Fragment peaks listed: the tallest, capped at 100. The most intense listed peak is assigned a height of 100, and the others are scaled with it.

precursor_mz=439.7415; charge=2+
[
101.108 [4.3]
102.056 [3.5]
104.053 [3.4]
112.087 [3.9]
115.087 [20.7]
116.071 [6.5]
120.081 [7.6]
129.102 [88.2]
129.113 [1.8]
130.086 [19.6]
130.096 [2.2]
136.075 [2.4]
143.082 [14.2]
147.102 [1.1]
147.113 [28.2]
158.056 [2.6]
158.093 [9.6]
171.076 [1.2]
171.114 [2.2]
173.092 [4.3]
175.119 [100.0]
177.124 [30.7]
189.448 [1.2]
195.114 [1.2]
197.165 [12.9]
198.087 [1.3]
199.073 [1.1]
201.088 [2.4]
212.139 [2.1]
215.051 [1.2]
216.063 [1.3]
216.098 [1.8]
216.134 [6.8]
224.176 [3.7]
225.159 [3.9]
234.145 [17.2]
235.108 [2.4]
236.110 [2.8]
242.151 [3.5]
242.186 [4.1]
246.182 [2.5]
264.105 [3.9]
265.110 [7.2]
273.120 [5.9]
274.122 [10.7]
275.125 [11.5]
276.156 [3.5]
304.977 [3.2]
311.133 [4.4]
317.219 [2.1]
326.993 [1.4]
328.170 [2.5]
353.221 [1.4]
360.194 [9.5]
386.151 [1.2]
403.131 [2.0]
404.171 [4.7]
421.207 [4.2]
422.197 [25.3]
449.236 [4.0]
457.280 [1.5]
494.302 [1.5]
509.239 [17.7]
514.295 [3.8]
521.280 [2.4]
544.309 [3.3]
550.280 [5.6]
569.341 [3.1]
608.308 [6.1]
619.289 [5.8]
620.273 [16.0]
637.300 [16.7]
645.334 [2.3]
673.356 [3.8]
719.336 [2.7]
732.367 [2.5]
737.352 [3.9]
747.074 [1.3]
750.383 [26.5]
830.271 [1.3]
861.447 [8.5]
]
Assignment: KLQSGMSK
Estimated confidence: almost certain
Modifications: none
Molecular formula: C36H67N11O12S
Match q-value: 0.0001
Protein: Oxygen-independent coproporphyrinogen-III oxidase-like protein HemZ (hemZ, Q796V8)
Position in protein: 122-129
Species: Bacillus subtilis
Neutral mass: 877.468 Da
Assignments: 101.108: a_1 | 104.053: imm(M) | 129.102: y_1-H2O | 130.086: y_1-NH3 | 147.113: y_1 | 216.134: y_2-H2O | 224.176: b_2-H2O | 225.159: b_2-NH3 | 234.145: y_2 | 242.186: b_2 | 273.120: QSG internal | 353.221: b_3-NH3 | 457.280: b_4 | 509.239: y_5 | 514.295: b_5 | 619.289: y_6-H2O | 620.273: y_6-NH3 | 637.300: y_6 | 645.334: b_6 | 732.367: b_7 | 750.383: y_7

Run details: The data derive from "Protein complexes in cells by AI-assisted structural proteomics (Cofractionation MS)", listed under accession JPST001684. The sample under study is from Bacillus subtilis subsp. subtilis str. 168. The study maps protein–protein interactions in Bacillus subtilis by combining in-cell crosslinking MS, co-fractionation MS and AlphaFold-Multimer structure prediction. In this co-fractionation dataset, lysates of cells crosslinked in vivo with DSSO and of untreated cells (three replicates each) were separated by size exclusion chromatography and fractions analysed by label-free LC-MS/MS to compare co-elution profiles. Sample details: strain: 168. Peptides were produced with trypsin as the protease. For these measurements the instrument was Q Exactive.